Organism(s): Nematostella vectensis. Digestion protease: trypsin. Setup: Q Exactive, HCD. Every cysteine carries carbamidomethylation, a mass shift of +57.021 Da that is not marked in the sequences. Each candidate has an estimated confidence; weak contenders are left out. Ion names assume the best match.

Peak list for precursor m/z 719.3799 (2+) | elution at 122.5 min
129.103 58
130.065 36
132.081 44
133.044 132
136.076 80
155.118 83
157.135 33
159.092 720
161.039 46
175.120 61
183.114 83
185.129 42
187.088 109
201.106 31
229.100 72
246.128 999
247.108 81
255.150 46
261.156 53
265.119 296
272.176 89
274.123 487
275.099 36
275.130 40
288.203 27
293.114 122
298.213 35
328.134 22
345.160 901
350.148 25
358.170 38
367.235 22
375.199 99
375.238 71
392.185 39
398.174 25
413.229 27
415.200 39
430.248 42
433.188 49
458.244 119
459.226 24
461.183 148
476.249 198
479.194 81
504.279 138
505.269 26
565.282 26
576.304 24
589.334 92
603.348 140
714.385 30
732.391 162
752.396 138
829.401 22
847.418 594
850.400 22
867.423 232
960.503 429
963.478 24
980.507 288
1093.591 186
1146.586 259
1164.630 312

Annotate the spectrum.
y2	261.156
y3	375.199
y4	476.249
y5	589.334
y6	752.396
y7	867.423
y8	980.507
y9	1093.591
y10	1164.630
b2	274.123
b3	345.160
b4	458.244
y1-H2O	129.103
y3-NH3	358.170
y4-NH3	459.226
y7-NH3	850.400
y8-NH3	963.478
a1	133.044
a2	246.128
a4	430.248
internal LA-CO	157.135
internal LA	185.129
internal LAL	298.213
internal LDY	392.185
internal LLDY	505.269
Imm-Y	136.076

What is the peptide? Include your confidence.
CLALLDYLTNNK
Probability correct: 0.99
Another precursor seems to contribute: EYWLDEVESLR [z=2] - y1 175.120, y2 288.203, b2 293.114, y3 375.238, b3 479.194, y4 504.279, y5 603.348, y6 732.391, y7 847.418, y8 960.503, y9 1146.586